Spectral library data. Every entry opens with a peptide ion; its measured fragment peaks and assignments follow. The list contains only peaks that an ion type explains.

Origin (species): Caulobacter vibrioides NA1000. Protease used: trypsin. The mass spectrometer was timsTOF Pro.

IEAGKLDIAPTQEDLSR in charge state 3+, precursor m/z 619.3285
(243.132; 10) (b2),
(257.161; 4) (internal AGK),
(375.236; 5) (y3),
(499.289; 4) (b5),
(555.309; 5) (b11++),
(612.371; 3) (b6),
(727.394; 7) (b7),
(747.367; 28) (y6),
(798.429; 15) (y15-H2O++),
(812.491; 9) (a8),
(840.480; 14) (b8),
(848.409; 10) (y7),
(862.938; 4) (y16-H2O++),
(911.520; 33) (b9),
(927.453; 10) (y8-H2O),
(928.456; 11) (y8-H2O iso1),
(945.464; 100) (y8),
(1016.504; 18) (y9),
(1613.849; 19) (y15)
Estimated confidence: 0.99

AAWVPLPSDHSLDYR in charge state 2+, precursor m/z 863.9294
(301.160; 10) (a3),
(329.159; 45) (b3),
(338.182; 46) (y2),
(428.228; 56) (b4),
(545.252; 29) (y9++),
(601.796; 10) (y10++),
(610.373; 10) (a6),
(638.359; 9) (b6),
(650.318; 43) (y11++),
(650.822; 68) (y11++ iso1),
(653.321; 11) (y5),
(699.856; 27) (y12++),
(790.380; 70) (y6),
(1299.630; 100) (y11)
Estimated confidence: 0.99

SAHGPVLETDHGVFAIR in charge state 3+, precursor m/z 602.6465
(278.122; 15) (b3-H2O),
(296.135; 10) (b3),
(353.153; 6) (b4),
(367.236; 7) (internal GPVL),
(375.201; 4) (internal GVFA),
(489.275; 5) (y4-NH3),
(506.310; 20) (y4),
(549.276; 5) (b6),
(629.334; 8) (y11++),
(634.366; 4) (a7),
(645.372; 6) (y6-NH3),
(662.363; 6) (b7),
(662.397; 34) (y6),
(746.899; 7) (y14-H2O++),
(799.456; 40) (y7),
(824.439; 5) (y15++),
(914.487; 12) (y8),
(979.486; 7) (a10),
(1007.489; 4) (b10),
(1015.519; 8) (y9),
(1453.786; 21) (y13),
(1510.800; 38) (y14),
(1647.863; 77) (y15),
(1805.927; 100) (precursor)
Estimated confidence: 0.99

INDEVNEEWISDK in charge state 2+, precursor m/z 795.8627
(262.138; 10) (y2),
(326.135; 8) (b3-NH3),
(343.161; 30) (b3),
(344.146; 6) (internal DEV),
(349.171; 64) (y3),
(359.122; 8) (internal NDE),
(373.136; 4) (internal NEE),
(454.193; 4) (b4-H2O),
(455.177; 27) (b4-NH3),
(458.187; 22) (internal NDEV),
(462.255; 38) (y4),
(472.201; 48) (b4),
(543.272; 6) (a5),
(554.239; 8) (b5-NH3),
(559.216; 5) (internal NEEW),
(571.272; 35) (b5),
(648.333; 42) (y5),
(668.287; 5) (b6-NH3),
(777.378; 32) (y6),
(786.864; 7) (precursor-H2O++),
(814.354; 4) (b7),
(888.400; 5) (y7-H2O),
(906.419; 24) (y7),
(926.374; 7) (b8-NH3),
(943.395; 8) (b8),
(1020.462; 98) (y8),
(1119.530; 39) (y9),
(1129.472; 8) (b9),
(1248.570; 17) (y10),
(1363.606; 21) (y11),
(1477.643; 22) (y12),
(1590.725; 100) (precursor)
Estimated confidence: 0.99